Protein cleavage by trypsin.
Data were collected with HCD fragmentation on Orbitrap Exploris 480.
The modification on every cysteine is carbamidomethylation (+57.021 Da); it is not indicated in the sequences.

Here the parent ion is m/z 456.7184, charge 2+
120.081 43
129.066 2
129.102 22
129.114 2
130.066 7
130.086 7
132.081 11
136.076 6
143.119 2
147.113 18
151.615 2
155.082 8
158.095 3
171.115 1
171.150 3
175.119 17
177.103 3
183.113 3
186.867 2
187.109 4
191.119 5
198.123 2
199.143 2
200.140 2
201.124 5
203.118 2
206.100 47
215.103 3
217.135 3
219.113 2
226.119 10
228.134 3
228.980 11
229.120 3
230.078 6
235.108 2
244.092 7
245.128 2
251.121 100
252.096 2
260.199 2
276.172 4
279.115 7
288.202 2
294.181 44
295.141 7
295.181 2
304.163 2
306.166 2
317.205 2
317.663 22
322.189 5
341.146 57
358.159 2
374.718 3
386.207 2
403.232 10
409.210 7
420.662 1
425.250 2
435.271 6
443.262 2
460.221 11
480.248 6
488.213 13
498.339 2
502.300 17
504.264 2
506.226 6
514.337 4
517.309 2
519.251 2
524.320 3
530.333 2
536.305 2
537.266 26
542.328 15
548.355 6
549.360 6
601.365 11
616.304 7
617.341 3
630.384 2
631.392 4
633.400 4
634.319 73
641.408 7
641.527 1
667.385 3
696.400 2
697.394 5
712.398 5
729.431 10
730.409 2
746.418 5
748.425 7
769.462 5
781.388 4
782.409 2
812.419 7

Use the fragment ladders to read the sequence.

Since the precursor at m/z 456.7184 has charge 2+, its neutral mass is 911.422 Da.

The y-ion series, read from the C-terminus, with a start of 19.018 (water plus a proton):
y1 147.113: +128.095 = K
y2 294.181: +147.068 = F
y3 409.210: +115.029 = D
y4 480.248: +71.038 = A
y5 537.266: +57.018 = G
y6 634.319: +97.053 = P
y7 781.388: +147.069 = F
From the final y ion to the whole peptide (MH+): 131.04 = M

Spectrum assigned to MFPGADFK (calc. 911.421 Da).

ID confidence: 99%
Identified fragments: 120.081 -> immonium F; 129.066 -> internal GA; 129.102 -> y1-H2O; 130.086 -> y1-NH3; 147.113 -> y1; 155.082 -> internal PG; 217.135 -> internal FP-CO; 226.119 -> internal PGA; 244.092 -> internal GAD; 245.128 -> internal FP; 251.121 -> a2; 276.172 -> y2-H2O; 279.115 -> b2; 294.181 -> y2; 317.663 -> y6^2; 341.146 -> internal PGAD; 358.159 -> b3-H2O; 409.210 -> y3; 480.248 -> y4; 488.213 -> internal PGADF; 519.251 -> y5-H2O; 537.266 -> y5; 616.304 -> y6-H2O; 634.319 -> y6; 781.388 -> y7